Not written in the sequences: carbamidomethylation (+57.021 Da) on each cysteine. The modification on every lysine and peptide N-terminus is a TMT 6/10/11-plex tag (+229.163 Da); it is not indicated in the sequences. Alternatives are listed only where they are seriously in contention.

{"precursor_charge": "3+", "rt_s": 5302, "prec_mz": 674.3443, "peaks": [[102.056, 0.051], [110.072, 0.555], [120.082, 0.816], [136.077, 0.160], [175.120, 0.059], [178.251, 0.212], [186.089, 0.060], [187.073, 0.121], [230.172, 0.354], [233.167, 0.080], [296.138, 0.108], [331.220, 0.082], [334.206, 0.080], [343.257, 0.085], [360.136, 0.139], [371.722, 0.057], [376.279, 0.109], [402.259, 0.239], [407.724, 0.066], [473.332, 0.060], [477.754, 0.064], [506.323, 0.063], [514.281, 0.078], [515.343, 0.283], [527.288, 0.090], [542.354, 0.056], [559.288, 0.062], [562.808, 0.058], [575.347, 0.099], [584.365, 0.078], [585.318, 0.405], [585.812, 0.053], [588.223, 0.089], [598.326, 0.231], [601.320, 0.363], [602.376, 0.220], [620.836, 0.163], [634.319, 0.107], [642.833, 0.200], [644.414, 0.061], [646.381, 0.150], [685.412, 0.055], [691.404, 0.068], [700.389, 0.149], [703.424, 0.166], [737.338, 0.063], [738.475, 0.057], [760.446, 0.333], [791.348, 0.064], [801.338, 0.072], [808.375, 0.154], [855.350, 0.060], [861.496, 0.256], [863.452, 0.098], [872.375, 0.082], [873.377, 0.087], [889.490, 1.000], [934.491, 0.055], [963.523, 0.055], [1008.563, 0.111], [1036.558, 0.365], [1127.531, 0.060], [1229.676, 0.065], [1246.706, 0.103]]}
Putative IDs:
- TALSTGEFIANVNNHGM(ox) - low, 55%
- TALSTGEFIANVNNH(ox)GM - low, 40%
The doubt is over which residue is modified.
Source protein: Pyrimidine-nucleoside phosphorylase (Dhaf_3447, B8FPN3) | Residues: 132-148 | Protein's organism: Desulfitobacterium hafniense | Precursor neutral mass: 2020.011 Da
Peaks accounted for (top candidate): 102.056: immonium E, 110.072: immonium H, 120.082: immonium F, 186.089: internal AN, 187.073: internal GE, 230.172: tag ion, 296.138: y3-CH4SO, 331.220: b1, 360.136: y3, 402.259: b2, 515.343: b3, 584.365: b4-H2O, 588.223: y5, 602.376: b4, 685.412: b5-H2O, 703.424: b5, 737.338: y7-CH4SO, 760.446: b6, 801.338: y7, 808.375: y8-CH4SO, 855.350: y8-NH3, 861.496: a7, 872.375: y8, 873.377: y8+i, 889.490: b7, 1008.563: a8, 1036.558: b8

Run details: The specimen is from Desulfitobacterium hafniense DCB-2. enzyme=trypsin. Instrument: Orbitrap Fusion Lumos (fragmentation by HCD).